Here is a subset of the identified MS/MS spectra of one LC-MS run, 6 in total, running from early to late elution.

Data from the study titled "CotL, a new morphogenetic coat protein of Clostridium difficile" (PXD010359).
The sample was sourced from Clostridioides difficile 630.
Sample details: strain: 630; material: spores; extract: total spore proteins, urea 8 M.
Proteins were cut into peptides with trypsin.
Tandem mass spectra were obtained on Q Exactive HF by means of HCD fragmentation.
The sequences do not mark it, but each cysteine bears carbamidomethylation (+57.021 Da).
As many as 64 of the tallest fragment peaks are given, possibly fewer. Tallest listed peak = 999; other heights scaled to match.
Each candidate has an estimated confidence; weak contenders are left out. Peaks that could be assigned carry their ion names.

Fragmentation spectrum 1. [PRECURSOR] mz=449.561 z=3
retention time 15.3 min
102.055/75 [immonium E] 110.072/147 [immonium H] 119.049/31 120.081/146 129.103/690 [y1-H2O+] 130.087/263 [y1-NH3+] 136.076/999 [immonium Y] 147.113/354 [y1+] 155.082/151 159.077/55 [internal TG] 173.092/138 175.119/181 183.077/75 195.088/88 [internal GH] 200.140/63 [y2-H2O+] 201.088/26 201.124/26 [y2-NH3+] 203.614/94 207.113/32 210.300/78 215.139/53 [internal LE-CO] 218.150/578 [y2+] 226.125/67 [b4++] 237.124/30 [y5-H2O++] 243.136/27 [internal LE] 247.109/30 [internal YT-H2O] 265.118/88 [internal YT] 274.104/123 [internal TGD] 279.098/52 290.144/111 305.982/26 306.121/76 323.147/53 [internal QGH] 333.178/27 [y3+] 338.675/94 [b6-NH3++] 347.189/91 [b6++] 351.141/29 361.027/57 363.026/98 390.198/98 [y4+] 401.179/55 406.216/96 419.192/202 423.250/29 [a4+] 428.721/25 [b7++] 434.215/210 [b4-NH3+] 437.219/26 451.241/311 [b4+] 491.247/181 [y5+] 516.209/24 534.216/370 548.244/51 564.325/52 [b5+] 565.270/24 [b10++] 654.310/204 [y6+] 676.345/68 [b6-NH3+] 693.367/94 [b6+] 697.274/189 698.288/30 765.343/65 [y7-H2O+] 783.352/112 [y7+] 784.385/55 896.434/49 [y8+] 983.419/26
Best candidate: KQGHLEYTGDAK
ID confidence: 99%
Next best: none close
Formula: C58H91N17O20 | Intensity explained: 69% | Organism: Clostridioides difficile | Order taken from the database: K1-H4

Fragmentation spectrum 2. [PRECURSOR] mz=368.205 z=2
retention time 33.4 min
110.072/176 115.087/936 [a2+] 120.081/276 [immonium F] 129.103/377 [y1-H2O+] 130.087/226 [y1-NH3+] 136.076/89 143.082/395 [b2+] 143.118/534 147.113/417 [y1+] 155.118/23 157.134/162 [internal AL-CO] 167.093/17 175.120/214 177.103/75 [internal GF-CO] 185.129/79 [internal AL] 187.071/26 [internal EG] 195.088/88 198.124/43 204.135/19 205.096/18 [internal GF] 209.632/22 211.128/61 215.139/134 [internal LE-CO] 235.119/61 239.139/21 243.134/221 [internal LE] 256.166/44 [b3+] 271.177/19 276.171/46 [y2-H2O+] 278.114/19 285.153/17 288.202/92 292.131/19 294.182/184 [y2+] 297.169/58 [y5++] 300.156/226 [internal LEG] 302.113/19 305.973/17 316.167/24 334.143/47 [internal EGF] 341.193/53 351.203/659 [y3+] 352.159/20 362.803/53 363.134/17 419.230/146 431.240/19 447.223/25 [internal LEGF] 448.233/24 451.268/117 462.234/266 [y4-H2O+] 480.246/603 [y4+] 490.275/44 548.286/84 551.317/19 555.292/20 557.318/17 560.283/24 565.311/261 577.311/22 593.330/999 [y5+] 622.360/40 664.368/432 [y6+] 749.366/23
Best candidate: AALEGFK
ID confidence: 99%
Next best: none close
Formula: C34H54N8O10 | Intensity explained: 73% | Organism: Clostridioides difficile | Order taken from the database: none

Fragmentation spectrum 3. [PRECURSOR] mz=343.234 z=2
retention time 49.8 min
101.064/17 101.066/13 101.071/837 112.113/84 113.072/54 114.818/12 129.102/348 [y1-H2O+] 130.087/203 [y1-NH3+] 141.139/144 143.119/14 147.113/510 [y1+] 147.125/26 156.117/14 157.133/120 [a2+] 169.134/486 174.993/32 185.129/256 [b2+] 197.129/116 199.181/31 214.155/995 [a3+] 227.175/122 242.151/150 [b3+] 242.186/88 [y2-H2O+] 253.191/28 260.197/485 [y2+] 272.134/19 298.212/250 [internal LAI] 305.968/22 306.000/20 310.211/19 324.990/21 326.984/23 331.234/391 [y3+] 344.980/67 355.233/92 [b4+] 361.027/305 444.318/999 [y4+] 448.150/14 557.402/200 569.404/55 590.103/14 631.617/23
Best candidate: ALGLAIK
ID confidence: 95%
Next best: none close
Formula: C32H60N8O8 | Intensity explained: 63% | Organism: Clostridioides difficile | Order taken from the database: A1-L2

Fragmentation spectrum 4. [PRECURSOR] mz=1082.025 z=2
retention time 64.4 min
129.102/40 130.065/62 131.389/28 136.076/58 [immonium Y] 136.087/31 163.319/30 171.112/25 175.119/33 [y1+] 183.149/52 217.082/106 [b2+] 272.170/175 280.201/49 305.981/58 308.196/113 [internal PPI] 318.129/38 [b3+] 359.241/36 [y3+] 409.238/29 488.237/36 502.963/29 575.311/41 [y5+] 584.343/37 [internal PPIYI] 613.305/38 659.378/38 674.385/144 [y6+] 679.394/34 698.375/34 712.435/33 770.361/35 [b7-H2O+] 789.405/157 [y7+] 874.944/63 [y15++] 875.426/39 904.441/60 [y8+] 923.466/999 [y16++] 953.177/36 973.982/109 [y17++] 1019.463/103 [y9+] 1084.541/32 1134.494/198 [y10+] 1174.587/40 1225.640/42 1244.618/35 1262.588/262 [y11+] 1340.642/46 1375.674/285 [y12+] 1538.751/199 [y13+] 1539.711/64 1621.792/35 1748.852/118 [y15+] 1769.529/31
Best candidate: SETPPIYIKDDDDVSEALR
ID confidence: 99%
Next best: none close
Formula: C93H147N23O36 | Intensity explained: 72% | Organism: Clostridioides difficile | Order taken from the database: S1-E2, P5-I6, S15-E16, A17-L18

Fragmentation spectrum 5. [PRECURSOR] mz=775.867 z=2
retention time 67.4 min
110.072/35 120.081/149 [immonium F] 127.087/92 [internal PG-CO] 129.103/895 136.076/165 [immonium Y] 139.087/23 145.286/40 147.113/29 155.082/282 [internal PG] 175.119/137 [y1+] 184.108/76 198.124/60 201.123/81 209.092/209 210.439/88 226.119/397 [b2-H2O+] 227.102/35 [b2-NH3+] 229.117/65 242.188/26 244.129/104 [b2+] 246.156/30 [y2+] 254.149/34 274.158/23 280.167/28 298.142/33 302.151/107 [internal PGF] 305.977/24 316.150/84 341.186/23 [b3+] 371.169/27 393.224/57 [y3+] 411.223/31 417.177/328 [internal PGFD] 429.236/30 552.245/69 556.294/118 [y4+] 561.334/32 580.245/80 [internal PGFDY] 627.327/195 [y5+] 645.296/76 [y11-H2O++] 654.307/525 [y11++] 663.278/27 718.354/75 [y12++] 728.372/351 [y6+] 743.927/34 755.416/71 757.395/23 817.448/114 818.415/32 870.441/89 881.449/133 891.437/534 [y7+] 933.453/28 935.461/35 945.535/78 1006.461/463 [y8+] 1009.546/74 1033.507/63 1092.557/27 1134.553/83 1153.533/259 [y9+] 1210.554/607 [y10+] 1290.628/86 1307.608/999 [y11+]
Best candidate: DKPGFDYTAYFAR
ID confidence: 99%
Next best: none close
Formula: C73H99N17O21 | Intensity explained: 67% | Organism: Clostridioides difficile | Order taken from the database: none
Probably mixed in: VESLIKPIEM[Oxidation]FTK [z=2] - y1+ 147.113, b2+ 229.117, b3+ 316.150, b4+ 429.236, y7+ 881.449, y8+ 1009.546

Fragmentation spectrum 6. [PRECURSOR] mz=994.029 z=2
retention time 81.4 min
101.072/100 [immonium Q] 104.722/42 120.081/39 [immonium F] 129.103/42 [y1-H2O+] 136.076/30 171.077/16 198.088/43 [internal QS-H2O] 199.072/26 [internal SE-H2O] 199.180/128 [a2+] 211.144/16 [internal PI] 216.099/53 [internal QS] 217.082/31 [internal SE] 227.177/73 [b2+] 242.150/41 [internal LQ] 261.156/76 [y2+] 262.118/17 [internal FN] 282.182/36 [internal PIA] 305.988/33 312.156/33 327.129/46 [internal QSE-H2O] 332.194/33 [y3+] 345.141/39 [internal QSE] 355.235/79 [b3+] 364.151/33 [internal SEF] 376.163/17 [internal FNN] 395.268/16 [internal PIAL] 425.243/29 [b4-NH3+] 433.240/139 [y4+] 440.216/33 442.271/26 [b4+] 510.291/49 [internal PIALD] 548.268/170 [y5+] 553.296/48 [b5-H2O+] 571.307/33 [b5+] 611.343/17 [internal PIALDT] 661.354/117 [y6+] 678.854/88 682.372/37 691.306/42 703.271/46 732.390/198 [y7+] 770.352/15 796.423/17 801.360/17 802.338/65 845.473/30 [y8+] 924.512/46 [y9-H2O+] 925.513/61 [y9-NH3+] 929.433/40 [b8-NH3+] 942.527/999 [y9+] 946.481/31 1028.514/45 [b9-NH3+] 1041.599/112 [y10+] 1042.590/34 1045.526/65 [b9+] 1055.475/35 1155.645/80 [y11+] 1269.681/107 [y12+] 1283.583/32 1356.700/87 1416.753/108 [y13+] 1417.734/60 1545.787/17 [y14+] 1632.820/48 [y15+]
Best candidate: LLQSEFNNVPIALDTANK
ID confidence: 99%
Next best: none close
Formula: C88H143N23O29 | Intensity explained: 82% | Organism: Clostridioides difficile | Order taken from the database: N17-K18